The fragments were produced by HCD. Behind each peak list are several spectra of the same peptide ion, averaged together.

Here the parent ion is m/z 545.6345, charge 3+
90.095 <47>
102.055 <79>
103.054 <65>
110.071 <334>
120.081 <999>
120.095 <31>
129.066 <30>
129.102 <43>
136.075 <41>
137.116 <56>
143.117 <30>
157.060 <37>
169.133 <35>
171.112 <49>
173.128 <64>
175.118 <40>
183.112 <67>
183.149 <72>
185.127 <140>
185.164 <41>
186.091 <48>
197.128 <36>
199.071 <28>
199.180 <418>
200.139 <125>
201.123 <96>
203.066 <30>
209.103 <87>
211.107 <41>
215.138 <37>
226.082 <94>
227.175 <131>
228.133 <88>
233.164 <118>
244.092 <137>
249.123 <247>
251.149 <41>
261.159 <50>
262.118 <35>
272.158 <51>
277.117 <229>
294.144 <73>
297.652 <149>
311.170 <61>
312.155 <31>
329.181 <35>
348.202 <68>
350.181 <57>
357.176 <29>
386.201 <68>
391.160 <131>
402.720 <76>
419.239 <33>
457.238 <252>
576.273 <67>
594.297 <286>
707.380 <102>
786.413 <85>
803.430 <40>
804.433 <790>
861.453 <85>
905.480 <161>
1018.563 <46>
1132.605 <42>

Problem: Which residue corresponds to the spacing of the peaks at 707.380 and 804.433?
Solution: Spacing 97.053 -> proline (P), residue mass 97.053.

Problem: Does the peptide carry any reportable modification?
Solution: Yes, specifically a heavy SILAC label on R14.

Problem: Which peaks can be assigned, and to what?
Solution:
185.127 y1
272.158 y2
386.201 y3
457.238 y4
594.297 y5
297.652 y5++
707.380 y6
804.433 y7
402.720 y7++
905.480 y8
1018.563 y9
1132.605 y10
227.175 b2
199.180 a2
186.091 int AN
197.128 int LT-H2O
200.139 int NL-CO
209.103 int HA
215.138 int LT
226.082 int EN-H2O
228.133 int NL
233.164 int LF-CO
244.092 int EN
249.123 int FE-CO
251.149 int LH
261.159 int LF
277.117 int FE
311.170 int NLT-H2O
329.181 int NLT
348.202 int PLH
357.176 int ENL
391.160 int FEN
419.239 int PLHA
102.055 imm. E
110.071 imm. H
120.081 imm. F

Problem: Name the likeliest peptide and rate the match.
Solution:
1) ILFENLTPLHANSR[+10.0083]: near certain

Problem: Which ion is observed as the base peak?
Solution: You are looking at imm. F at m/z 120.081, which corresponds to the immonium ion of phenylalanine.

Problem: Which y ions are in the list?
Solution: y1, y2, y3, y4, y5, y6, y7, y8, y9 and y10.

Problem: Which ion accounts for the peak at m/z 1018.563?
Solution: At m/z 1018.563: y9, corresponding to the last 9 residues (LTPLHANSR), charge 1+.